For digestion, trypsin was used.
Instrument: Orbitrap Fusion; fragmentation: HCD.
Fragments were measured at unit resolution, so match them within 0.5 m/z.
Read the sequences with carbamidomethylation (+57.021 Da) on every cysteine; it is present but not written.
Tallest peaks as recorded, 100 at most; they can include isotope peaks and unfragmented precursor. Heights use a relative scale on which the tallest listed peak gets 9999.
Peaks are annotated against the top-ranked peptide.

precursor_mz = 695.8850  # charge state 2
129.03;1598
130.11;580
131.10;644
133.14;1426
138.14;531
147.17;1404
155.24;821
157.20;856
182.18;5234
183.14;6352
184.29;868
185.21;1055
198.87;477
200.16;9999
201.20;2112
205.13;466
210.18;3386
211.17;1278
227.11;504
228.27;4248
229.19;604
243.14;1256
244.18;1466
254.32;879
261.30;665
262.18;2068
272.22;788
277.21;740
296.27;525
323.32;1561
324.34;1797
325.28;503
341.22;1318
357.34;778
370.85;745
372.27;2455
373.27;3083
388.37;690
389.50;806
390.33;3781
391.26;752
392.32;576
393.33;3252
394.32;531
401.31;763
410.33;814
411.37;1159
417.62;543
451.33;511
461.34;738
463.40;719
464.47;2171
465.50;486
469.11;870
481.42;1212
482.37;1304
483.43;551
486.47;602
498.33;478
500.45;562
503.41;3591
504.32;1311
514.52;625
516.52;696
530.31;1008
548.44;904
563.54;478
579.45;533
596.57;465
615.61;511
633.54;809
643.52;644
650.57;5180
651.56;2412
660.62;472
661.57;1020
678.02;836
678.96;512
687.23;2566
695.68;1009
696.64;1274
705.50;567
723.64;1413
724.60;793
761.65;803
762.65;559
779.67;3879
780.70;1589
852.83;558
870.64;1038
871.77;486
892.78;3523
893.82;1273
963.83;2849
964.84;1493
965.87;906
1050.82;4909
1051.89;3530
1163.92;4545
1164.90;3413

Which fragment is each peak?
y1 +K 147.17, y2 +D 262.18, y3 +Q 390.33, y4 +L 503.41, y5 +F 650.57, y6 +E 779.67, y7 +L 892.78, y8 +A 963.83, y9 +S 1050.82, y10 +L 1163.92, b2 +QV 228.27, b3 +L 341.22, y4-NH3 486.47, y5-NH3 633.54, y6-H2O 761.65, b3-H2O 323.32, b3-NH3 324.34, b4-H2O 410.33, b4-NH3 411.37, b5-H2O 481.42, b7-H2O 723.64, b8-H2O 870.64, a2 200.16, b5-NH3 or y8²⁺ 482.37, precursor-H2O²⁺ 687.23, y3+i 391.26, y4+i 504.32, y5+i 651.56, y6+i 780.70, y7+i 893.82, y8+i 964.84, y9+i 1051.89, y10+i 1164.90

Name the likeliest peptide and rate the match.
QVLSALEFLQDK (0.99)

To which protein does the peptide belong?
Tyrosine-protein kinase STYK1 (A0A4X1UZX7), residues 239 to 250 (other genes whose proteins hold it: 19).